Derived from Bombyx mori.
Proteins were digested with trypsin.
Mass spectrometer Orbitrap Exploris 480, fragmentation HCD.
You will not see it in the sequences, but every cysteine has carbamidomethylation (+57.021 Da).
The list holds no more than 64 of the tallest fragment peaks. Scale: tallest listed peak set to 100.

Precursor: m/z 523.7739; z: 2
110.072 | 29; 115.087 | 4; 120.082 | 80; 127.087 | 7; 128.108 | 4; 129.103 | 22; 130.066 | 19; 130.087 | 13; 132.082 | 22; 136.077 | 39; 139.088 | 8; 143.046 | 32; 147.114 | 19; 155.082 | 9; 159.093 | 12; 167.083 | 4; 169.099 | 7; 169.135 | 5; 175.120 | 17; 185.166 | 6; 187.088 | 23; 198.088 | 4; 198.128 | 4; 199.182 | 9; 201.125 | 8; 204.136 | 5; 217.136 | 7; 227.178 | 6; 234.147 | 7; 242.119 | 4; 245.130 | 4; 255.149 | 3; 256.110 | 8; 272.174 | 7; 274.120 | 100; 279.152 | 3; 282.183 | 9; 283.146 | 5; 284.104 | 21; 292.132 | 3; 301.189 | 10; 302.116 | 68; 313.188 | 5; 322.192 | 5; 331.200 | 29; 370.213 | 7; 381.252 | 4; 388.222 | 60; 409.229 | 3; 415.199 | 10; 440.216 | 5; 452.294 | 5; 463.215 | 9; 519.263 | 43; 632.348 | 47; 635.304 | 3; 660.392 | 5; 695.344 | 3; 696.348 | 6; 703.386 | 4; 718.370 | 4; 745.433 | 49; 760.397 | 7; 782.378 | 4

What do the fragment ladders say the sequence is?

The neutral mass calculated from the precursor m/z 523.7739 and charge 2+ is 1045.533 Da.

y ions in order from the C-terminus, measured from water plus a proton (19.018):
y1 147.114: +128.096 = K
y2 234.147: +87.033 = S
y3 331.200: +97.053 = P
y4 388.222: +57.022 = G
y5 519.263: +131.041 = M
y6 632.348: +113.085 = L/I
y7 745.433: +113.085 = L/I
Intact peptide (MH+) less the final y ion: 301.11 = a gap (could be D + W, in either order)

The b ladder begins at 1.007 (a proton) and is read from the N-terminus:
b2 302.116: +301.109 = a gap (could be D + W, in either order)
b3 415.199: +113.083 = L/I

These singly charged ions give only part of the sequence: {301.109}LLMGPSK. L stands for leucine or isoleucine, which have the same mass.

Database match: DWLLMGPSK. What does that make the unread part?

DW weighs 301.106, for the gap of 301.109.
Peptide mass: 1045.527 Da (calculated).

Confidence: confident, 99%
Fragment assignments: 127.09 internal GP-CO | 129.10 y1-H2O | 130.09 y1-NH3 | 147.11 y1 | 155.08 internal GP | 159.09 Imm-W | 199.18 internal LL-CO | 227.18 internal LL | 234.15 y2 | 274.12 a2 | 284.10 b2-H2O | 302.12 b2 | 313.19 y3-H2O | 331.20 y3 | 370.21 y4-H2O | 388.22 y4 | 415.20 b3 | 519.26 y5 | 632.35 y6 | 745.43 y7